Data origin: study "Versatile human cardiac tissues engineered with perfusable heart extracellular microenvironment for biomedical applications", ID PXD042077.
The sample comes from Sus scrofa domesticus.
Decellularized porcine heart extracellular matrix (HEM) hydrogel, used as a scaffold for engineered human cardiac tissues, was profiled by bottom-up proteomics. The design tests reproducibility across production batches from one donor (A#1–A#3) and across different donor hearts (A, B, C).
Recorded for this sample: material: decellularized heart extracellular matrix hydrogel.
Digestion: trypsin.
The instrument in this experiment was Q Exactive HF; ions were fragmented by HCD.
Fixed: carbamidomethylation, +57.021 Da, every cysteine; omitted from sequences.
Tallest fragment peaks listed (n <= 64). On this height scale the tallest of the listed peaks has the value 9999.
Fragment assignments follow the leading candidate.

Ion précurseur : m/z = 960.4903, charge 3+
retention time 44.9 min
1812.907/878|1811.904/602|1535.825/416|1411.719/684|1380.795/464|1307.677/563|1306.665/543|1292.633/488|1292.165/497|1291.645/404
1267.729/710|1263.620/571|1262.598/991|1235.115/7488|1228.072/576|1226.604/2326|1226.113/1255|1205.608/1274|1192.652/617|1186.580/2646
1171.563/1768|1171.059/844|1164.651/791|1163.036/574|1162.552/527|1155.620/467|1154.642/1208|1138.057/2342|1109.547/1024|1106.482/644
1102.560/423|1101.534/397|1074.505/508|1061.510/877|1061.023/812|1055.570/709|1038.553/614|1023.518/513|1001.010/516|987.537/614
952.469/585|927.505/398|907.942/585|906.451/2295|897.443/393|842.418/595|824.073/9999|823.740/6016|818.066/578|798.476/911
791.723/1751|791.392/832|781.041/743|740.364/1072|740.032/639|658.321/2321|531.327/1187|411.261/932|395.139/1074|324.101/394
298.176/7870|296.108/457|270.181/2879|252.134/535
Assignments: 252.134 = internal PPG | 270.181 = a(3) | 298.176 = b(3) | 411.261 = b(4) | 531.327 = y(4) | 897.443 = y(14)-H2O^2 | 906.451 = y(14)^2 | 952.469 = y(7) | 1023.518 = y(8) | 1061.023 = y(17)^2 | 1101.534 = b(20)-H2O^2 | 1109.547 = y(18)^2 | 1138.057 = y(19)^2 | 1186.580 = y(20)^2 | 1226.113 = y(21)-H2O^2 | 1226.604 = y(21)-NH3^2 | 1235.115 = y(21)^2 | 1291.645 = y(22)^2 | 1411.719 = y(11) | 1811.904 = y(14) | 1812.907 = y(14) M+1
Top hit: (+42.01)-AALLPPGPPPDERDFIQAYEEVREK
Confidence in the match: 90%
Theoretical neutral mass: 2878.4501 Da
Precursor error: -0.4 ppm
Intensity explained: 45%
Cleavages seen: 11 of 24